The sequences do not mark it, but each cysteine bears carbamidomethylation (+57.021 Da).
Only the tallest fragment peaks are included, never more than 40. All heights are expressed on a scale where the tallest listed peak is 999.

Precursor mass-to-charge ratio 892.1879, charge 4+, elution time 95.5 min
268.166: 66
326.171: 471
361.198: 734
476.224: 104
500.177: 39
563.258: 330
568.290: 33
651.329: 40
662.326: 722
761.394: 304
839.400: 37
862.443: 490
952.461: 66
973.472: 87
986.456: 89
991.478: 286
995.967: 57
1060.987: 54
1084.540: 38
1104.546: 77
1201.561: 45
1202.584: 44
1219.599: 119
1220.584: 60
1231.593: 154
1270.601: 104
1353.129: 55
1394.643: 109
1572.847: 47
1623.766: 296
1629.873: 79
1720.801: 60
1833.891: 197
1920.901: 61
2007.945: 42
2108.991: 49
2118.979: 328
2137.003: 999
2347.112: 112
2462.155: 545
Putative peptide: ATIFESLNHAWTHDPISSEPIDLETVVSDWR, secure, 99%
Elemental formula: C160H237N41O52
Monoisotopic mass: 3564.7161 Da
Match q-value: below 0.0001
Protein: Replication termination factor 2 (SMACR_03321, A0A8S9A4M8)
Protein positions: 29-59
Observed mass: 3564.722 Da
Peak identities:
268.166: 66 b3-H2O
326.171: 471 internal DPI
361.198: 734 y2
476.224: 104 y3
500.177: 39 ?
563.258: 330 y4
568.290: 33 ?
651.329: 40 ?
662.326: 722 y5
761.394: 304 y6
839.400: 37 ?
862.443: 490 y7
952.461: 66 b17-NH3^2
973.472: 87 y8-H2O
986.456: 89 ?
991.478: 286 y8
995.967: 57 b18-NH3^2
1060.987: 54 ?
1084.540: 38 b10
1104.546: 77 ?
1201.561: 45 y10-H2O
1202.584: 44 y10-NH3
1219.599: 119 y10
1220.584: 60 ?
1231.593: 154 b22^2
1270.601: 104 b11
1353.129: 55 ?
1394.643: 109 b25-NH3^2
1572.847: 47 ?
1623.766: 296 b14
1629.873: 79 ?
1720.801: 60 b15
1833.891: 197 b16
1920.901: 61 b17
2007.945: 42 b18
2108.991: 49 a19
2118.979: 328 b19-H2O
2137.003: 999 b19
2347.112: 112 b21
2462.155: 545 b22

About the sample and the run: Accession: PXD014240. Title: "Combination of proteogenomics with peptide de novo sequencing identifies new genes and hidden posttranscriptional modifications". Taxonomy: Sordaria macrospora. Experimental condition: strain: R19027 (wild type); genotype: wild type; genome: PRJNA391581; material: mycelium; time: 7 days; medium: BMM liquid medium; method: trypsin digestion, pH 8. Protein digestion was performed with trypsin.